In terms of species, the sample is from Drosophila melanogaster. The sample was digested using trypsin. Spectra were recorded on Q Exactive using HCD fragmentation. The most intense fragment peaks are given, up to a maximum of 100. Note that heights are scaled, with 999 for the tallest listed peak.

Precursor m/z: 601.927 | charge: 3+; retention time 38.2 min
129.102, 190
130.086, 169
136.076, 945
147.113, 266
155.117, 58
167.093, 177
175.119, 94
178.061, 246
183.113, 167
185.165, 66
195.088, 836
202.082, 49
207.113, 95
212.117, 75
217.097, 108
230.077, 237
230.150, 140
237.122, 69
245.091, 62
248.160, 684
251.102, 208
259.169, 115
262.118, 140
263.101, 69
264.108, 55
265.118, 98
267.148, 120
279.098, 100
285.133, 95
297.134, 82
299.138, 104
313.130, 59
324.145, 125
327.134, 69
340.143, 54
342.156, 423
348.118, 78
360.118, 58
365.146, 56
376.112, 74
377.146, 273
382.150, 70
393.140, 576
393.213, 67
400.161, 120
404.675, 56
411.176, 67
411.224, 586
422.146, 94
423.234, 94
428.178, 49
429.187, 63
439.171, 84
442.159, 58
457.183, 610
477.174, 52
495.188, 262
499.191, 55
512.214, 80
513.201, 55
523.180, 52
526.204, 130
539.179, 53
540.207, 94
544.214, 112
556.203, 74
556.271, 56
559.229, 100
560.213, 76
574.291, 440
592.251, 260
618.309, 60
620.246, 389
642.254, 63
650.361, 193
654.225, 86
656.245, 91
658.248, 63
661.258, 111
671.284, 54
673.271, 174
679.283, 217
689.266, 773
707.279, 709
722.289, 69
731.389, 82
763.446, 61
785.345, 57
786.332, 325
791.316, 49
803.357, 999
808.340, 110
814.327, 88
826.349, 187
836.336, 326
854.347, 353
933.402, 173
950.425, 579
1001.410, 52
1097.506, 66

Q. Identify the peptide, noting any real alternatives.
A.
* GHFDYSFFNDYYTK - 0.99

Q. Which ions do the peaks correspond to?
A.
| m/z | ion |
|---|---|
| 803.357 | y6 |
| 136.076 | imm. Y |
| 195.088 | b2 |
| 689.266 | b6-H2O |
| 707.279 | b6 |
| 248.160 | y2 |
| 457.183 | b4 |
| 411.224 | y3 |
| 950.425 | y7 |
| 393.140 | int(NDY) |
| 574.291 | y4 |
| 342.156 | b3 |
| 620.246 | b5 |
| 854.347 | b7 |
| 836.336 | b7-H2O |
| 786.332 | y6-NH3 |
| 377.146 | int(FND) |
| 147.113 | y1 |
| 592.251 | a5 |
| 230.077 | int(ND) |
| 679.283 | a6 |
| 251.102 | int(YS) |
| 129.102 | y1-H2O |
| 826.349 | a7 |
| 167.093 | a2 |
| 933.402 | y7-NH3 |
| 130.086 | y1-NH3 |
| 262.118 | int(FN) |
| 230.150 | y2-H2O |
| 324.145 | b3-H2O |
| 400.161 | int(HFD) |
| 299.138 | int(YY-CO) |
| 279.098 | int(DY) |
| 265.118 | int(YT) |
| 285.133 | int(HF) |
| 540.207 | int(FNDY) |
| 439.171 | b4-H2O |
| 556.203 | int(NDYY) |
| 327.134 | int(YY) |
| 237.122 | int(YT-CO) |
| 263.101 | int(FD) |
| 393.213 | y3-H2O |
| 429.187 | a4 |
| 442.159 | int(DYY) |
| 785.345 | y6-H2O |
| 556.271 | y4-H2O |
| 513.201 | int(FDYS) |
| 1001.410 | b8 |
| 202.082 | int(ND-CO) |

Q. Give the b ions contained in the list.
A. b2, b3, b4, b5, b6, b7 and b8.

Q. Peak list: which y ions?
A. y1, y2, y3, y4, y6 and y7.

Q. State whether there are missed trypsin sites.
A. No missed cleavages.

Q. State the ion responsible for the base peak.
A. At m/z 803.357: y6, corresponding to the last 6 residues (NDYYTK), charge 1+.